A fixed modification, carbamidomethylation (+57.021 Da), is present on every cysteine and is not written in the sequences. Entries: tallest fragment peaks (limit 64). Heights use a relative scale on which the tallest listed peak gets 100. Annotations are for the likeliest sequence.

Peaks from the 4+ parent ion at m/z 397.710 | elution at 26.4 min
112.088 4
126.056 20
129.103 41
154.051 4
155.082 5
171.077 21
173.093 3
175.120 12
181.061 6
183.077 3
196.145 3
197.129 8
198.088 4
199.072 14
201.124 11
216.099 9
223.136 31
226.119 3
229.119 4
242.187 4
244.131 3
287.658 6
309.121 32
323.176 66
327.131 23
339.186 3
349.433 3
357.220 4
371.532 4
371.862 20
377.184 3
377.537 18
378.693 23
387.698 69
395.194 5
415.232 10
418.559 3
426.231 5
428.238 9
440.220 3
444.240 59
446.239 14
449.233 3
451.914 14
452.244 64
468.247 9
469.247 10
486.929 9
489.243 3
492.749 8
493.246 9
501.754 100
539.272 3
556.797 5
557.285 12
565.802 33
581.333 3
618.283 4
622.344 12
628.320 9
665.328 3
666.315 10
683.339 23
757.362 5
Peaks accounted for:
mz,ion
175.120,y1 +R
223.136,y3++ +NR
287.658,y4++ +E
323.176,y5++ +A
387.698,y6++ +E
444.240,y7++ +L
501.754,y8++ +D
565.802,y9++ +K
377.537,y9+++
622.344,y10++ +L
415.232,y10+++
486.929,y12+++ +SQ
428.238,y3-NH3
557.285,y4-NH3
628.320,y5-NH3
757.362,y6-NH3
378.693,y6-H2O++
492.749,y8-H2O++
556.797,y9-H2O++
199.072,b2-H2O
327.131,b3-H2O
440.220,b4-H2O
683.339,b6-H2O
198.088,int SQ-H2O
201.124,int DL-CO
216.099,int SQ
229.119,int DL
242.187,int LK
244.131,int KD
112.088,immonium R-NH3
493.246,y8-H2O++ isotope
Hits:
#1 ESQLKDLEAENRR - 99%
PTMs: none
Chemical formula: C64H110N22O25
Share of listed intensity explained: 64%
Backbone bonds with an ion: 10 of 12
Protein match: RUN domain-containing protein 3A (RUNDC3A, Q59EK9)
Position in protein: 276-288
Protein's organism: Homo sapiens
Neutral mass: 1586.811 Da
Stretches of unproven order: S2-Q3, N11-R12

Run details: Organism of origin: Homo sapiens. Cleaved with trypsin. Fragmentation was carried out by HCD.